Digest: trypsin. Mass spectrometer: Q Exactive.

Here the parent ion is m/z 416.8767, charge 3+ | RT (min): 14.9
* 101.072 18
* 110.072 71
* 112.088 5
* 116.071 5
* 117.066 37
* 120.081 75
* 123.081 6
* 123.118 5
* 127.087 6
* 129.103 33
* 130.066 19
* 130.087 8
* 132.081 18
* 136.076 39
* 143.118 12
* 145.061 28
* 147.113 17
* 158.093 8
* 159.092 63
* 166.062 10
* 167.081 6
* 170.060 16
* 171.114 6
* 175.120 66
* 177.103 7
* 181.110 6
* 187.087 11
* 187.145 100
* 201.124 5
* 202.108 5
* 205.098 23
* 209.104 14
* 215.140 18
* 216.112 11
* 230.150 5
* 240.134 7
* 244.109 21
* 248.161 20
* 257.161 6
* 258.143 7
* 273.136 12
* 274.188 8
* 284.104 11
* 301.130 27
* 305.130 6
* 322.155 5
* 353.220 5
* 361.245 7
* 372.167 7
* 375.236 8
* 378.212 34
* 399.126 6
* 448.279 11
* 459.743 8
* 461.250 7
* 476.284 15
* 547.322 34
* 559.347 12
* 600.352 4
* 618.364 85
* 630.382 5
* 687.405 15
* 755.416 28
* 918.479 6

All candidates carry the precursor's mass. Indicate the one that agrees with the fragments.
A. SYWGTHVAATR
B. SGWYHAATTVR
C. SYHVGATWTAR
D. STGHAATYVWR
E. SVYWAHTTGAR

Answer: B
Matching b and y ions: 3 for A, 11 for B, 1 for C, 1 for D and 1 for E.

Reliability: near certain, 99%
Fragment ions: imm(H) (110.07) | imm(R-NH3) (112.09) | a2 (117.07) | imm(Y) (136.08) | b2 (145.06) | y1-NH3 (158.09) | imm(W) (159.09) | y1 (175.12) | internal-HA-CO (181.11) | internal-TV (201.12) | internal-HA (209.10) | internal-GW-CO (216.11) | internal-GW (244.11) | y2-NH3 (257.16) | internal-YH-CO (273.14) | y2 (274.19) | internal-YH (301.13) | internal-YHA (372.17) | y3 (375.24) | y7^2+ (378.21) | y8^2+ (459.74) | y4 (476.28) | y5 (547.32) | y6-H2O (600.35) | y6 (618.36) | y7 (755.42) | y8 (918.48)